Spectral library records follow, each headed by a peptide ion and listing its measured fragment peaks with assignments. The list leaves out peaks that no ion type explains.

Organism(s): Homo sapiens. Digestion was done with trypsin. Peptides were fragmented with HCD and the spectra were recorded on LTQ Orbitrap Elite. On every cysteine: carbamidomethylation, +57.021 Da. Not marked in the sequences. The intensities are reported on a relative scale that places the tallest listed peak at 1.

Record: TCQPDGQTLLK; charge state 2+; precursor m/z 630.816
129.102|0.050 [y1-H2O]
130.086|0.030 [y1-NH3]
133.043|0.046 [Imm-C(cam)]
147.113|0.091 [y1]
234.091|0.164 [a2]
260.198|0.064 [y2]
262.085|0.456 [b2]
287.133|0.030 [internal-GQT]
289.096|0.111 [internal-CQ]
373.279|0.032 [y3]
390.144|0.063 [b3]
398.169|0.083 [internal-QPDG]
436.248|0.024 [y8 2+]
474.327|0.093 [y4]
491.271|0.135 [y9-H2O 2+]
499.213|0.039 [internal-PDGQT]
571.781|0.018 [y10-NH3 2+]
602.383|0.024 [y5]
612.298|0.107 [internal-PDGQTL]
659.407|0.169 [y6]
774.436|0.094 [y7]
853.477|0.050 [y8-H2O]
854.467|0.030 [y8-NH3]
871.487|1.000 [y8]
981.536|0.080 [y9-H2O]
982.519|0.288 [y9-NH3]
999.543|0.073 [y9]
ID confidence: 0.99

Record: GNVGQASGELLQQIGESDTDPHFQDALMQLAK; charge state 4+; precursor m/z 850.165
120.081|0.247 [Imm-F]
129.102|0.185 [y1-H2O]
147.113|0.189 [y1]
155.045|0.100 [b2-NH3]
172.072|0.443 [b2]
187.071|0.125 [internal-GE]
214.155|0.093 [internal-LQ-CO]
218.149|0.171 [y2]
235.118|0.191 [internal-PH]
242.149|0.195 [internal-LQ]
257.125|0.211 [internal-QQ]
271.139|0.159 [b3]
274.102|0.096 [internal-SGE]
300.155|0.171 [internal-GEL]
331.233|0.127 [y3]
459.293|0.128 [y4]
510.230|0.156 [b6-NH3]
590.332|0.093 [y5]
625.274|0.090 [internal-PHFQD]
651.340|0.139 [y11 2+]
699.861|1.000 [y12 2+]
783.326|0.107 [b9-NH3]
800.356|0.159 [b9]
896.409|0.178 [b10-NH3]
908.927|0.182 [y16 2+]
913.441|0.233 [b10]
1000.517|0.087 [y9-NH3]
1001.958|0.706 [y18 2+]
1009.488|0.118 [b11-NH3]
1017.533|0.129 [y9]
1026.517|0.205 [b11]
1058.497|0.178 [y19 2+]
1059.008|0.279 [y19 2+ iso1]
1154.571|0.117 [b12]
1164.606|0.293 [y10]
1282.625|0.107 [b13]
1398.716|0.366 [y12]
ID confidence: 0.99

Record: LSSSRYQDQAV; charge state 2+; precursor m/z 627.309
136.076|0.165 [Imm-Y]
173.128|0.485 [a2]
183.113|0.113 [b2-H2O]
189.123|0.326 [y2]
201.123|0.365 [b2]
270.145|0.098 [b3-H2O]
469.220|0.180 [b8 2+]
531.280|0.165 [b5]
533.254|0.091 [b9 2+]
694.356|0.126 [b6]
794.417|0.153 [a7]
822.406|0.306 [b7]
919.429|0.091 [b8-H2O]
937.437|1.000 [b8]
966.470|0.144 [y8]
1053.500|0.344 [y9]
1065.490|0.307 [b9]
1136.526|0.132 [b10]
1140.521|0.356 [y10]
ID confidence: 0.99

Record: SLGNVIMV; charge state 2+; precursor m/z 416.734
172.071|0.235 [internal-GN]
173.128|1.000 [a2]
186.124|0.116 [internal-NV-CO]
201.123|0.460 [b2]
214.119|0.151 [internal-NV]
249.126|0.972 [y2]
258.144|0.156 [b3]
271.139|0.525 [internal-GNV]
285.154|0.157 [internal-LGN]
354.177|0.130 [b4-H2O]
355.160|0.097 [b4-NH3]
372.188|0.581 [b4]
384.221|0.153 [internal-LGNV]
443.258|0.334 [a5]
453.243|0.326 [b5-H2O]
454.230|0.424 [b5-NH3]
471.256|0.862 [b5]
567.318|0.144 [b6-NH3]
ID confidence: 0.98